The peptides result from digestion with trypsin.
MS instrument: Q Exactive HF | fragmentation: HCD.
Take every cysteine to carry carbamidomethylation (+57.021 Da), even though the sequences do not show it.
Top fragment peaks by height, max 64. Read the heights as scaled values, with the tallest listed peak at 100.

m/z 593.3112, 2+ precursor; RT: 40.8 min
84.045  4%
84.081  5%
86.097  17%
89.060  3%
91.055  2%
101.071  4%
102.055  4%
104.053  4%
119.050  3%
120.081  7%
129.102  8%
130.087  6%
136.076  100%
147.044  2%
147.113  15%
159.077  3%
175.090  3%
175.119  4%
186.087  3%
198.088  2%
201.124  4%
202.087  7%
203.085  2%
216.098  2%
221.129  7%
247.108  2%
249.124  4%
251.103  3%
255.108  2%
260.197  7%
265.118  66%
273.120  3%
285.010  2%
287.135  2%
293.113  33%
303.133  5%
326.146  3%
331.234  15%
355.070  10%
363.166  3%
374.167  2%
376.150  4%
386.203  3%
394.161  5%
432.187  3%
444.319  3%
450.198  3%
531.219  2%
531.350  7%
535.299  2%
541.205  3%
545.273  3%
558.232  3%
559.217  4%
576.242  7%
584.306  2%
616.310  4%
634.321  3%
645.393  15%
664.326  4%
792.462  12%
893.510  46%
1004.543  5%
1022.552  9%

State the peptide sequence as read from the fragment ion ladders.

The neutral mass of the precursor (m/z 593.3112, 2+) is 1184.608 Da.

y series (read from the C-terminus; start 19.018, water plus a proton):
y1 147.113: +128.095 = K
y2 260.197: +113.084 = L/I
y3 331.234: +71.037 = A
y4 444.319: +113.085 = L/I
y5 531.350: +87.031 = S
y6 645.393: +114.043 = N
y7 792.462: +147.069 = F
y8 893.510: +101.048 = T
y9 1022.552: +129.042 = E
Step from the final y ion to the whole peptide (MH+): 163.06 = Y

Here is the b series, read from the N-terminus and starting from a proton (1.007):
b2 293.113: +292.106 = a gap, perhaps E + Y
b3 394.161: +101.048 = T

YETFNSIALK matches; calculated mass 1184.608 Da. The ladders do not distinguish L from I.

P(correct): 0.99
Annotation:
ion	m/z
Imm-E-H2O	84.045
Imm-K-NH3	84.081
Imm-L/I	86.097
Imm-E	102.055
Imm-F	120.081
y1-H2O	129.102
y1-NH3	130.087
Imm-Y	136.076
y1	147.113
internal SI	201.124
internal TF-CO	221.129
internal TF	249.124
y2	260.197
a2	265.118
b2	293.113
y3	331.234
internal TFN	363.166
b3-H2O	376.150
internal NSIA	386.203
b3	394.161
y4	444.319
internal TFNS	450.198
y5	531.350
p-H2O(2+)	584.306
y6	645.393
y7	792.462
y8	893.510
y9-H2O	1004.543
y9	1022.552